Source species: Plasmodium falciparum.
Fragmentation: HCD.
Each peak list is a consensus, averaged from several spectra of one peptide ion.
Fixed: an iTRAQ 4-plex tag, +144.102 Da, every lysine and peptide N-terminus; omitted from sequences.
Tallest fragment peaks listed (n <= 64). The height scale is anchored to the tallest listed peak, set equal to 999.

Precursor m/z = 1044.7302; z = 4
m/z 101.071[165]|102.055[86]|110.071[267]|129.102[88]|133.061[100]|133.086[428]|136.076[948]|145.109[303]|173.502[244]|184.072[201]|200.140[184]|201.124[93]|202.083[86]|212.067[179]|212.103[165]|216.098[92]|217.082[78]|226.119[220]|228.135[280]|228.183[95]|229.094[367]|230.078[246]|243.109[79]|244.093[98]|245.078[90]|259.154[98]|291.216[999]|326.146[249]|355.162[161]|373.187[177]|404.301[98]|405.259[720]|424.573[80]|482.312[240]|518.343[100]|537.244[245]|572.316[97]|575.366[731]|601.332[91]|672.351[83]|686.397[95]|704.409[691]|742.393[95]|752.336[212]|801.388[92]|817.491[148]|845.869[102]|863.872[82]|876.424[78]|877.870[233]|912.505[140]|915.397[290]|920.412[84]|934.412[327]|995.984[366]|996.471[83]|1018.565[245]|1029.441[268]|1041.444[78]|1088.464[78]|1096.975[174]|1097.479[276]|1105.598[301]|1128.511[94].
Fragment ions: y1 291.216 | y2 405.259 | y3 518.343 | y4 575.366 | y5 704.409 | y6 817.491 | y8 1018.565 | y9 1105.598 | b1 259.154 | b3 537.244 | b5 752.336 | b6 915.397 | b7 1029.441 | b8 1128.511 | b13²⁺ 877.870 | b14²⁺ 934.412 | b17²⁺ 1096.975 | y5-H2O 686.397 | b17-NH3²⁺ 1088.464 | SN-H2O internal 184.072 | NI-CO internal 200.140 | SN internal 202.083 | PN internal 212.103 | TN internal 216.098 | DT internal 217.082 | NI internal 228.135 | NN internal 229.094 | ND internal 230.078 | QN internal 243.109 | PNN internal 326.146 | PFQ internal 373.187 | Q immonium 101.071 | E immonium 102.055 | H immonium 110.071 | Y immonium 136.076 | cleaved tag 145.109 | b17²⁺ M+1 1097.479
Interpretation: NYDTNYNVNNNM[Oxidation]HIPNNPFQNNDYSSNIEGINK (confidence 99%)
Modified residues: oxidation on M12 | Monoisotopic mass: 4174.8919 Da | Matched intensity: 74% | Bond coverage: 17 of 32 | Order not fixed by the main ion series: Y2-D3, T4-N5, N9-H13, P15-N17, P18-Y24, S26-N27